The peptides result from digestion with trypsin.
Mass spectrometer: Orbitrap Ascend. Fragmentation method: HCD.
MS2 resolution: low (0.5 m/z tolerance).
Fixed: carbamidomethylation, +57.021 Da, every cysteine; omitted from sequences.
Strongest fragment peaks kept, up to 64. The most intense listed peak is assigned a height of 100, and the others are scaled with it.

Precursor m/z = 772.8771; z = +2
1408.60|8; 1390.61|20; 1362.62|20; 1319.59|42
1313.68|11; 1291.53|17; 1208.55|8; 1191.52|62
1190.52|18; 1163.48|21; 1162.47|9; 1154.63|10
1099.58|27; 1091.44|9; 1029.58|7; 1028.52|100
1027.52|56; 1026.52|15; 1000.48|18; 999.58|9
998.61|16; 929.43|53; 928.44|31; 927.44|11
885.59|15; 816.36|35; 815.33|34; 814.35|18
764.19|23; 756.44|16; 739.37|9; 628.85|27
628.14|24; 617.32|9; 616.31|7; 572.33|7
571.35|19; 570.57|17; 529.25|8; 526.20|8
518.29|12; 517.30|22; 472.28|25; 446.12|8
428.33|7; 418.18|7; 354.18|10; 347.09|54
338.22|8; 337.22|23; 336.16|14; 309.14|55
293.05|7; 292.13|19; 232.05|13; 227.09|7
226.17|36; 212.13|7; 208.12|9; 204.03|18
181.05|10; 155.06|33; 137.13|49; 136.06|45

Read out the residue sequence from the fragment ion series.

The precursor appears at m/z 772.8771 with charge 2+; its neutral mass is 1543.740 Da.

y ions read from the C-terminal end; the starting point is water plus a proton (19.018):
y? 155.06: +136.04 = an unresolved gap
y? 212.13: +57.07 = G
y? 309.14: +97.01 = P
y? 472.28: +163.14 = Y
y? 571.35: +99.07 = V
y? 756.44: +185.09 = maybe A + N, or G + K/Q; order not shown
y? 885.59: +129.15 = E
y? 998.61: +113.02 = L/I
y? 1099.58: +100.97 = T
y? 1313.68: +214.10 = maybe D + V, or L/I + T; order not shown
The whole peptide (MH+) lies 231.07 above the last y ion, matching maybe A + C(+57.02); order not shown

b ions: N-terminus first, starting mass one proton (1.007):
b2 232.05: +231.04 = maybe A + C(+57.02); order not shown
b3 347.09: +115.04 = D
b4 446.12: +99.03 = V
b? 1390.61: +944.49 = an unresolved gap
Difference between MH+ less water and the last b ion: 136.13 = an unresolved gap

That gives [gap 231.04]DVTLE[gap 185.09]VYPG[gap 136.04]; these steps do not settle the rest. L is written for L/I.

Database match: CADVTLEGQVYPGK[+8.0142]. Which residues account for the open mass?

C[+57.0215]A accounts for the 231.04 gap (calc. 231.068).
GQ accounts for the 185.09 gap (calc. 185.080).
K[+8.0142] accounts for the 136.04 gap (calc. 136.109).
Total: 1543.743 Da calculated, 1543.740 Da from the precursor.

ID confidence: 99%
What each peak is:
imm(Y)	136.06
y1-H2O	137.13
y1	155.06
a2	204.03
y2	212.13
b2	232.05
y3-NH3	292.13
y3	309.14
b3	347.09
a4	418.18
b4-H2O	428.33
b4	446.12
y4	472.28
b5-H2O	529.25
y5	571.35
y5 M+1	572.33
y7-NH3	739.37
y7	756.44
prec-H2O²⁺	764.19
y8	885.59
y9	998.61
y9 M+1	999.58
y10	1099.58
a11	1208.55
y12	1313.68
a13	1362.62
b13	1390.61